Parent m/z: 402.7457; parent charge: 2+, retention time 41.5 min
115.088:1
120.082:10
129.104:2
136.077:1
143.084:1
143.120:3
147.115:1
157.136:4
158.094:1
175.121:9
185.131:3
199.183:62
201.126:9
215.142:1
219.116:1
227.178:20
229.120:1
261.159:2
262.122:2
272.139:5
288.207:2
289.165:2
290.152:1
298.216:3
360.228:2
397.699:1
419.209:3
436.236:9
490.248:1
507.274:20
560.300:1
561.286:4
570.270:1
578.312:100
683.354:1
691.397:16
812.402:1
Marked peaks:
  578.312 y5
  199.183 a2
  227.178 b2
  507.274 y4
  691.397 y6
  120.082 imm(F)
  175.121 y1
  436.236 y3
  272.139 y2-NH3
  561.286 y5-NH3
  157.136 int LA-CO
  298.216 b3
  419.209 y3-NH3
  185.131 int LA
  289.165 y2
  262.122 int FN
  158.094 y1-NH3
  115.088 int AA-CO
  143.084 int AA
  219.116 int AF
  490.248 y4-NH3
  290.152 int AAF
Ranked matches:
1) LLAAFNR, confident
PTMs: none
Theoretical neutral mass: 803.4654 Da
Mass error: +14.2 ppm
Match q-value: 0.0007
Taxon: Leuconostoc gelidum

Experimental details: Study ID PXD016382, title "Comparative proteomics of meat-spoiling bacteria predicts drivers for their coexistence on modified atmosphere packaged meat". Sample conditions: material: bacterial cells; medium: meat simulation medium; time: exponential growth phase. Protease: trypsin. Precursors were fragmented using HCD; instrument: Q Exactive HF-X.